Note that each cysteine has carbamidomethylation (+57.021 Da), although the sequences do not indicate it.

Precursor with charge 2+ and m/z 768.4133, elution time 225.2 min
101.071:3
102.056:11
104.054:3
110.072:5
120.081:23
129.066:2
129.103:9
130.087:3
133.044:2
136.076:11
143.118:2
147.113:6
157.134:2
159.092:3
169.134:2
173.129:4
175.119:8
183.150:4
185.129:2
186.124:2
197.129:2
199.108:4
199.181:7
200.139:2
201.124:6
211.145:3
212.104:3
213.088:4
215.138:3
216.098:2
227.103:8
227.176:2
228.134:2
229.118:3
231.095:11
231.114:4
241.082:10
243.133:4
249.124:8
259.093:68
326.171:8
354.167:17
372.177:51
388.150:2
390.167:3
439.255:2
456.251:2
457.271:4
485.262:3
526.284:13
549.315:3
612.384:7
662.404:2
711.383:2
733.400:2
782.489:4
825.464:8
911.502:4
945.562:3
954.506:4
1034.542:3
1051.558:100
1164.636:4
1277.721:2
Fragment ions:
1051.558,y8
259.093,b2
372.177,b3
120.081,imm(F)
354.167,b3-H2O
526.284,y8^2+
231.095,a2
136.076,imm(Y)
102.056,a1
241.082,b2-H2O
175.119,y1
825.464,y6
227.103,int. PE
199.181,int. LI-CO
183.150,int. IP-CO
1164.636,y9
199.108,int. PE-CO
243.133,int. EL
954.506,y7
390.167,int. PEY
211.145,int. IP
215.138,int. EL-CO
549.315,y4
485.262,b4
662.404,y5
227.176,int. LI
200.139,int. LN-CO
1277.721,y10
228.134,int. LN
Putative peptide: EELIPEYLNFIR
How sure: 99%
Mass error: +5.8 ppm
Neutral mass: 1534.812 Da
Order taken from the database: N9-I11

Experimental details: The sample analysed here came from Homo sapiens. Experimental condition: material: cell line; strain: TOV112D. Spectra were acquired by HCD fragmentation.